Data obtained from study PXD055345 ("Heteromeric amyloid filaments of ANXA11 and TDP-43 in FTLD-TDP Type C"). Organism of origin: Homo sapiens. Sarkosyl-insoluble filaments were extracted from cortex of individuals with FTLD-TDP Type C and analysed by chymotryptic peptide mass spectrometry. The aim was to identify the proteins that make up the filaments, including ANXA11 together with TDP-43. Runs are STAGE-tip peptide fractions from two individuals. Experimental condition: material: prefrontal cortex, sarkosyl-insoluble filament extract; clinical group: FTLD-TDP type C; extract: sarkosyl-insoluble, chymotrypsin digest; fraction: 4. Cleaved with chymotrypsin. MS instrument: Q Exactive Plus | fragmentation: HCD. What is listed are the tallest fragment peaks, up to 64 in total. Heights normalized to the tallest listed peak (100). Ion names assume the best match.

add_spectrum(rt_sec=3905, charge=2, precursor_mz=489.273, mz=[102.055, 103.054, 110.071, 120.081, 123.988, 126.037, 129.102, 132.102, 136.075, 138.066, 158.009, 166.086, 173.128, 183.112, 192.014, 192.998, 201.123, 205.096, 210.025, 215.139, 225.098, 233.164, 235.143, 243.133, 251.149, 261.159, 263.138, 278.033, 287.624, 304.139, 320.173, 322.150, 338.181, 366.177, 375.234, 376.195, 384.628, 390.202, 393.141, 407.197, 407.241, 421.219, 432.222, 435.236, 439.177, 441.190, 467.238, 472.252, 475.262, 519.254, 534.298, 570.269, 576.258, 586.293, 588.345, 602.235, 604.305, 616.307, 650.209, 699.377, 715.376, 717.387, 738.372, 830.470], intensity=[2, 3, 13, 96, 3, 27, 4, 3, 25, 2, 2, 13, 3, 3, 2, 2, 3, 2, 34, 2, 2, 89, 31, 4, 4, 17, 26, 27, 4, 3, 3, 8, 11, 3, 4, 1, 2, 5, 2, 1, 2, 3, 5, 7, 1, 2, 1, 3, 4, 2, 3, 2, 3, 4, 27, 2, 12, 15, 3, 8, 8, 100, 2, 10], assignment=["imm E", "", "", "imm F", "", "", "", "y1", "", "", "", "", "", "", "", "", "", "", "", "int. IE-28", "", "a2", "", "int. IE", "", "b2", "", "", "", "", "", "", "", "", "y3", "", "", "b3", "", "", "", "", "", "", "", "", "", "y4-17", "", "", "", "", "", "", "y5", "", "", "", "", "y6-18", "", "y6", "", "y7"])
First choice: FIEVNSRL
Posterior probability: 99%
Other contenders: none close
Formula: C44H72N12O13
Monoisotopic mass: 976.5342 Da
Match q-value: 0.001
From protein: Pyruvate carboxylase, mitochondrial (PC, P11498)
Residues: 322-329
Species: Homo sapiens
Residues whose order the peaks leave open: V4-N5, S6-R7